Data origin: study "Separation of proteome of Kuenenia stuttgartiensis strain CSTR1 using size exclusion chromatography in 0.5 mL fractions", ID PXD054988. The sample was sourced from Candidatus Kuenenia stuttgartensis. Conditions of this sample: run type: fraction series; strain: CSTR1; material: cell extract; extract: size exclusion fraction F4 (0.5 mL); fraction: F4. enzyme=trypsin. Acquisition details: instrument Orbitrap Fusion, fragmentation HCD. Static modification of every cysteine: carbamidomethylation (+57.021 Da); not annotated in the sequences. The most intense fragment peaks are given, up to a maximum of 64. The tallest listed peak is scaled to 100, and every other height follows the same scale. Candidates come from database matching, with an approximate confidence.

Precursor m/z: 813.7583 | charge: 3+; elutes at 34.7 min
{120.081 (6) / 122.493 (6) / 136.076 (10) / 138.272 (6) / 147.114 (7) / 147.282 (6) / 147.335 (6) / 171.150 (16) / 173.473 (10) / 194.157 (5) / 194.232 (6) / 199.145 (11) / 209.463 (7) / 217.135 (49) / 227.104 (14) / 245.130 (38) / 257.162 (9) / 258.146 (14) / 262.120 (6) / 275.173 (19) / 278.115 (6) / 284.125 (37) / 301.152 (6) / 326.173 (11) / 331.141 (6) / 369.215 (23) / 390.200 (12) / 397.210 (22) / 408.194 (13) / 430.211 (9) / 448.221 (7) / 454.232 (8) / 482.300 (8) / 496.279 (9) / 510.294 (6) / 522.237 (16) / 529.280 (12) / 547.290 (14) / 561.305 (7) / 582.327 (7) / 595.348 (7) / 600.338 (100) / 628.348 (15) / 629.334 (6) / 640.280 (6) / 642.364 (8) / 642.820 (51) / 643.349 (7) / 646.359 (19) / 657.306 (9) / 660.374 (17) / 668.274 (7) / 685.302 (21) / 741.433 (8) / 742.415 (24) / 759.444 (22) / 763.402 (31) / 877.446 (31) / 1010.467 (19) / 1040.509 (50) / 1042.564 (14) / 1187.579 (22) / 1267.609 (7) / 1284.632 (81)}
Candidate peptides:
1) VVFNSVLPEGIPFYNYPLDQK	0.99
Modified residues: none | Calculated monoisotopic mass: 2438.2522 Da | Matched intensity: 81% | Cleavages seen: 14 of 20 | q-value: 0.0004 | Source protein: DNA-directed RNA polymerase subunit beta' (rpoC, Q1Q127) | Species: Kuenenia stuttgartiensis | Neutral mass: 2438.253 Da
What each peak is: 120.081 is F immonium, 136.076 is Y immonium, 147.114 is y1, 171.150 is a2, 199.145 is b2, 217.135 is int. PF-CO, 227.104 is int. PE, 245.130 is int. PF, 257.162 is y2-H2O, 258.146 is y2-NH3, 262.120 is int. FN, 275.173 is y2, 278.115 is int. YN, 284.125 is int. PEG, 301.152 is int. NSV, 326.173 is int. PLD, 390.200 is y3, 397.210 is int. LPEG, 408.194 is int. PFY, 448.221 is int. VFNS, 454.232 is int. PLDQ, 522.237 is int. PFYN, 529.280 is b5-H2O, 547.290 is b5, 582.327 is y5-H2O, 600.338 is y5, 628.348 is b6-H2O, 629.334 is b6-NH3, 642.820 is y10^2, 646.359 is b6, 685.302 is int. PFYNY, 741.433 is b7-H2O, 742.415 is b7-NH3, 759.444 is b7, 763.402 is y6, 877.446 is y7, 1040.509 is y8, 1042.564 is b10, 1187.579 is y9, 1267.609 is y10-NH3, 1284.632 is y10